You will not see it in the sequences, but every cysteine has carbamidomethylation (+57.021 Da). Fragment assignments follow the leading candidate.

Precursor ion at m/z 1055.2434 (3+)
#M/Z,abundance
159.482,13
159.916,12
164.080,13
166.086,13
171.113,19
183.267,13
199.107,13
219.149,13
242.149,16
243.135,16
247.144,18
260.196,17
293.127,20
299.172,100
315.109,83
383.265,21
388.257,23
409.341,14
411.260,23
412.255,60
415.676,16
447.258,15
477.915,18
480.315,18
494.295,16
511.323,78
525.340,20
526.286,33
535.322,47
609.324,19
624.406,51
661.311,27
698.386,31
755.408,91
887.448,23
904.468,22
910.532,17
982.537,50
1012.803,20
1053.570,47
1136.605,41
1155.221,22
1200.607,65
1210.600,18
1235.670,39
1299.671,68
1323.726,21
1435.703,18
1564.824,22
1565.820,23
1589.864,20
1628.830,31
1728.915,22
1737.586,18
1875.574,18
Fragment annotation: 171.113 b2 | 199.107 int. PT | 242.149 int. LQ | 260.196 y2 | 299.172 b3 | 383.265 int. LVLG | 388.257 y3 | 411.260 int. PTLV | 412.255 b4 | 494.295 b5-NH3 | 511.323 b5 | 526.286 int. PTLVD | 535.322 y4 | 624.406 b6 | 698.386 y5 | 755.408 y6 | 910.532 b9 | 982.537 y8 | 1053.570 y9 | 1136.605 y10-CH4SO | 1200.607 y10 | 1235.670 y11-CH4SO | 1299.671 y11 | 1323.726 b13 | 1564.824 y14-CH4SO | 1565.820 y14-CH4SO 13C | 1628.830 y14
What it could be:
1) GLQLVLGTQSQPTLVDTIVM[Oxidation]ANLGYFQLK: confident
Modifications: oxidation on M20 | Elemental formula: C143H235N35O43S | Calculated mass: 3162.6999 Da | Explained intensity: 65% | Bond coverage: 17 of 28 | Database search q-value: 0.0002 | Protein's organism: Drosophila melanogaster | Residues whose order the peaks leave open: G1-L2, G7-Q9, S10-T13, L14-V15, D16-I18, N22-L23, L28-K29

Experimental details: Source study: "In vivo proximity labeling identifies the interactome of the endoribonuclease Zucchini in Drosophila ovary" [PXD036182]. The sample was sourced from Drosophila melanogaster. Conditions of this sample: material: ovary; extract: streptavidin-enriched biotinylated peptides. Proteins were cut into peptides with trypsin. Recorded with HCD fragmentation (instrument: Orbitrap Eclipse).